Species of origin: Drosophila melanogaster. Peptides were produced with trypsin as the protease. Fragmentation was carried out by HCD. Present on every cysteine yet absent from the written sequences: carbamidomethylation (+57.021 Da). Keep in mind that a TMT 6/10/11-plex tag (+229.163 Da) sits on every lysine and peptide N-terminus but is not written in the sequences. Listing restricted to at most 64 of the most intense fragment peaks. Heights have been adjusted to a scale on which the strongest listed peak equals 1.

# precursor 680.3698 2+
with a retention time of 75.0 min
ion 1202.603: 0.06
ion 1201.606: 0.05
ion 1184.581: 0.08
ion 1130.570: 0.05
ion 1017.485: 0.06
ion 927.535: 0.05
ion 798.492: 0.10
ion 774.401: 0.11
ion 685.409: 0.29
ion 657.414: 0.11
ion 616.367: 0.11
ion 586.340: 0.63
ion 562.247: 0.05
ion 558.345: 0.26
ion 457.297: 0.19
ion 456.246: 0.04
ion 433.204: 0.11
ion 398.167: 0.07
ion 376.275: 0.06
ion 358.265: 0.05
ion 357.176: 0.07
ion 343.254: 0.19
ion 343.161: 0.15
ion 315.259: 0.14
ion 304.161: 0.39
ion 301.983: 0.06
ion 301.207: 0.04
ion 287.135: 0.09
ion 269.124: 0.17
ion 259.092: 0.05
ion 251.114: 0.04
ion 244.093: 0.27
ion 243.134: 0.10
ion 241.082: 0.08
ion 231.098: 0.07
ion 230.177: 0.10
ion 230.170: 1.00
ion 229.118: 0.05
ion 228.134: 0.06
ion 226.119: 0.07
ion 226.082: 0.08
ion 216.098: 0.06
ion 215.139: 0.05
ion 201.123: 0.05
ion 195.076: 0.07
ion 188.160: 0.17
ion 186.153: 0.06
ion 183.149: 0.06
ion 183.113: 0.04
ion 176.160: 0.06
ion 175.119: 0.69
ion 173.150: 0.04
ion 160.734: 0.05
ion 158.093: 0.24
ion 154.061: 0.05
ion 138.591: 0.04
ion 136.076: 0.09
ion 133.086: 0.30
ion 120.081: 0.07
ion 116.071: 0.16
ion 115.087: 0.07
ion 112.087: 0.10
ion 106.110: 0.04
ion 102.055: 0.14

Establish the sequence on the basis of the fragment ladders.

In neutral form, the 2+ precursor at m/z 680.3698 has a mass of 1358.725 Da.

y series, reading in from the C-terminus, initial value water plus a proton (19.018):
y1 175.119: +156.101 = R
y2 304.161: +129.042 = E
y3 433.204: +129.043 = E
y4 562.247: +129.043 = E
y6 774.401: +212.154 = a gap, perhaps L/I + V
y8 1017.485: +243.084 = a gap, perhaps D + Q, or E + N, or G + W
Intact peptide (MH+) less the final y ion: 342.25 = L/I with the terminal +229.16

b series, reading in from the N-terminus, initial value a proton (1.007):
b1 343.254: +342.247 = L/I with the terminal +229.16
b2 457.297: +114.043 = N
b3 586.340: +129.043 = E
b4 685.409: +99.069 = V
b5 798.492: +113.083 = L/I
b6 927.535: +129.043 = E
Step from the last b ion to MH+ less water: 414.19 = an unresolved gap

LNEVLEEER is the matched peptide, and its calculated mass is 1358.724 Da. The mass differences alone cannot distinguish L from I.

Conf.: secure
Peak labels: 175.12: y1, 304.16: y2, 433.20: y3, 562.25: y4, 774.40: y6, 1017.49: y8, 343.25: b1, 457.30: b2, 586.34: b3, 685.41: b4, 798.49: b5, 927.54: b6, 158.09: y1-NH3, 287.14: y2-NH3, 315.26: a1, 558.35: a3, 657.41: a4, 201.12: int(EV-CO), 215.14: int(LE-CO), 216.10: int(NE-CO), 226.08: int(NE-H2O), 229.12: int(EV), 231.10: int(EE-CO), 241.08: int(EE-H2O), 243.13: int(LE), 244.09: int(NE), 259.09: int(EE), 343.16: int(NEV), 456.25: int(NEVL), 102.06: Imm-E, 112.09: Imm-R-NH3, 230.17: cleaved tag